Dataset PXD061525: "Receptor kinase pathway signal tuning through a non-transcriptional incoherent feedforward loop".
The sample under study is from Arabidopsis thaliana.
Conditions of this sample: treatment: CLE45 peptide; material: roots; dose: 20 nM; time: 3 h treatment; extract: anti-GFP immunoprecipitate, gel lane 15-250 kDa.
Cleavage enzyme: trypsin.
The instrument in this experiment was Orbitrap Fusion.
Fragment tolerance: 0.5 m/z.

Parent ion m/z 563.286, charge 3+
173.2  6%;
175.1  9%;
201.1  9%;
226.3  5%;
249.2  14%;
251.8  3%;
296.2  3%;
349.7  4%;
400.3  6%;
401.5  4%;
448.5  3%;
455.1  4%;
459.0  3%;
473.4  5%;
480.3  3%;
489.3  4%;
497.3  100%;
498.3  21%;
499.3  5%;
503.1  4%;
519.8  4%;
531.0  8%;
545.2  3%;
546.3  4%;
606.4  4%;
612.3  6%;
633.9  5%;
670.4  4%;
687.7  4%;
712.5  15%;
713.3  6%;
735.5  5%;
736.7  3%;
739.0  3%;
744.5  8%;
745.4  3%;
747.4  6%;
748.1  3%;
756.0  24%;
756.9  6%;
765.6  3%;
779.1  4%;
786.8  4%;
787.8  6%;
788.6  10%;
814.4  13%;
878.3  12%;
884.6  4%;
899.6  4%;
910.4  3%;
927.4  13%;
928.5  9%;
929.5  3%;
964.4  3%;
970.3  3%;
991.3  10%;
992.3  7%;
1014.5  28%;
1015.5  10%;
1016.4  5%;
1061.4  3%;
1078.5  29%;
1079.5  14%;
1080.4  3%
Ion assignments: 175.1: y(1), 400.3: y(3), 497.3: y(4), 249.2: y(4)++, 612.3: y(5), 744.5: y(12)++, 201.1: b(2), 480.3: y(4)-NH3, 296.2: b(3)-H2O, 173.2: a(2), 498.3: y(4) 13C
Putative peptide: ISLTM[Oxidation]RENDDPPKR
Posterior probability: 99%
Elemental formula: C69H118N22O25S | Calculated monoisotopic mass: 1686.8359 Da | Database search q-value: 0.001 | Neutral mass: 1686.836 Da | Residues the ladder does not order: I1-S2, L3-D9, P12-K13